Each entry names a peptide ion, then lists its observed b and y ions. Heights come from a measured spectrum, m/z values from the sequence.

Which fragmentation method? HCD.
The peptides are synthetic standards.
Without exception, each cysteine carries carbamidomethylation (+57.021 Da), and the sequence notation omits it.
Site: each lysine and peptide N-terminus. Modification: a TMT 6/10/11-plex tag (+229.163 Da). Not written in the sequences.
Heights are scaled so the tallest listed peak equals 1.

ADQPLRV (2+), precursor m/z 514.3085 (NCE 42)
(118.0863,0.02) = y1
(274.1874,0.04) = y2
(301.2073,0.12) = b1
(387.2714,0.01) = y3
(416.2343,0.92) = b2
(455.7690,0.05) = b6^2
(484.3242,0.10) = y4
(544.2928,1.00) = b3
(612.3828,0.40) = y5
(641.3456,0.08) = b4
(727.4097,0.06) = y6
(754.4297,0.11) = b5

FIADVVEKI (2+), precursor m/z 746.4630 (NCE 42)
(377.2386,1.00) = b1
(489.3598,0.38) = y2
(490.3227,0.37) = b2
(561.3598,0.16) = b3
(618.4024,0.25) = y3
(676.3867,1.00) = b4
(680.9156,0.04) = b8^2
(717.4708,0.16) = y4
(775.4551,0.33) = b5
(816.5392,0.17) = y5
(874.5236,0.16) = b6
(931.5662,0.08) = y6
(1002.6033,0.15) = y7
(1003.5662,0.17) = b7
(1115.6874,0.06) = y8

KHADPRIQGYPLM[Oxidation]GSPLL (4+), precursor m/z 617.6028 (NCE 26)
(132.1019,0.04) = y1
(342.2387,0.46) = y3
(455.7792,0.65) = b4^2
(542.3157,0.12) = b10^3
(612.3613,0.42) = b12^3
(661.3730,0.23) = b13^3
(680.3802,0.27) = b14^3
(709.3909,1.00) = b15^3
(779.4265,0.08) = y14^2
(812.9698,0.04) = b10^2

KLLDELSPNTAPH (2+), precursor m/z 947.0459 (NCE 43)
(156.0768,1.00) = y1
(253.1295,0.65) = y2
(324.1666,0.03) = y3
(425.2143,0.01) = y4
(585.8785,0.15) = b6^2
(587.4281,0.40) = b1
(629.3946,0.14) = b7^2
(636.3100,0.02) = y6
(677.9210,0.01) = b8^2
(700.5121,0.16) = b2
(734.9424,0.03) = b9^2
(813.5963,0.10) = b3
(928.6232,0.49) = b4
(1057.6658,0.25) = b5
(1170.7499,0.10) = b6
(1257.7819,0.09) = b7
(1468.8776,0.02) = b9

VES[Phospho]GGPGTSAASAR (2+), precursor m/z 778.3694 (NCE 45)
(175.1190,1.00) = y1
(246.1561,0.10) = y2
(329.2386,0.74) = b1
(333.1881,0.09) = y3
(404.2252,0.11) = y4
(458.2812,0.26) = b2
(475.2623,0.10) = y5
(562.2944,0.11) = y6
(663.3420,0.04) = y7
(720.3635,0.09) = y8
(739.3225,0.08) = b5
(817.4163,0.15) = y9
(874.4377,0.08) = y10
(931.4592,0.13) = y11

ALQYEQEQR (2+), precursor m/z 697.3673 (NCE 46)
(175.1190,0.66) = y1
(301.2073,0.88) = b1
(303.1775,0.60) = y2
(414.2914,0.66) = b2
(432.2201,0.06) = y3
(542.3500,1.00) = b3
(560.2787,0.22) = y4
(689.3213,0.06) = y5
(705.4133,0.30) = b4
(834.4559,0.22) = b5
(852.3846,0.07) = y6
(962.5145,0.05) = b6
(980.4432,0.05) = y7
(1091.5570,0.01) = b7
(1093.5272,0.06) = y8

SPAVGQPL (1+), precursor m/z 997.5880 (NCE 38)
(132.1019,0.04) = y1
(229.1547,0.33) = y2
(317.2022,1.00) = b1
(414.2550,0.05) = b2
(485.2921,0.93) = b3
(584.3605,0.45) = b4
(641.3820,0.45) = b5
(681.3930,0.04) = y7
(769.4406,0.31) = b6

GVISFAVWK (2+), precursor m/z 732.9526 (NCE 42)
(287.1917,0.67) = b1
(376.2757,0.64) = y1
(386.2601,1.00) = b2
(499.3441,0.43) = b3
(562.3550,0.65) = y2
(586.3762,0.46) = b4
(661.4235,0.21) = y3
(732.4606,0.21) = y4
(733.4446,0.56) = b5
(804.4817,0.54) = b6
(879.5290,0.06) = y5
(903.5501,0.20) = b7
(966.5610,0.11) = y6
(1079.6451,0.05) = y7
(1089.6294,0.03) = b8
(1178.7135,0.01) = y8